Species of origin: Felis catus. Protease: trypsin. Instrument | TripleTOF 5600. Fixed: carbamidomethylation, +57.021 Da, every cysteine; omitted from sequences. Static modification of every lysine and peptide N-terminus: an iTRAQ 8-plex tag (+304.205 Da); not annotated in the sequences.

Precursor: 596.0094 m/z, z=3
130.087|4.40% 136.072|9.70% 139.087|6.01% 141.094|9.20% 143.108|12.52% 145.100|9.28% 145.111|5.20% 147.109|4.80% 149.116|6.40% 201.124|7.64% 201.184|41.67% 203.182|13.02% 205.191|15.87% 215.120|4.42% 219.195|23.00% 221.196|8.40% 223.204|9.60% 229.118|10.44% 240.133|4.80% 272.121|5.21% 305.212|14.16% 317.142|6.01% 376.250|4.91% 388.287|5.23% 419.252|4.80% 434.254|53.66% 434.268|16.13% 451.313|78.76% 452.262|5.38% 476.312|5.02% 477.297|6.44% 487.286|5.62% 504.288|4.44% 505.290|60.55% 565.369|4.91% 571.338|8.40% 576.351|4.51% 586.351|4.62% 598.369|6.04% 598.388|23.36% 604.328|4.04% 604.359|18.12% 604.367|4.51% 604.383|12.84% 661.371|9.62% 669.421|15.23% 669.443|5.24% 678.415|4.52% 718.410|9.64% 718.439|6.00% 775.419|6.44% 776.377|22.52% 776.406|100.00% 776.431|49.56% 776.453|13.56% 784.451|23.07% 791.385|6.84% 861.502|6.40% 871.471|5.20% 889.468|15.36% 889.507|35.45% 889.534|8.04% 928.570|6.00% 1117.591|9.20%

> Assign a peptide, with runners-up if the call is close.
EAVGDLLDAFK [very high, 99%]

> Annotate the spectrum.
int. DL-CO = 201.124, int. DL = 229.118, int. VGD = 272.121, tag ion = 305.212, b1 = 434.254, y1 = 451.313, a2 = 477.297, b2-H2O = 487.286, b2 = 505.290, b3-H2O = 586.351, y2 = 598.388, b3 = 604.359, b4 = 661.371, y3 = 669.421, b5 = 776.406, y4 = 784.451, b6-H2O = 871.471, b6 = 889.507, b8 = 1117.591

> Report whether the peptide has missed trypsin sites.
There are none.

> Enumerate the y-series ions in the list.
y1, y2, y3 and y4.

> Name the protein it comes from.
Eukaryotic translation initiation factor 4 gamma 1 (EIF4G1, A0ABI7YJP0), residues 535 to 545; number of other genes with the same peptide: 1.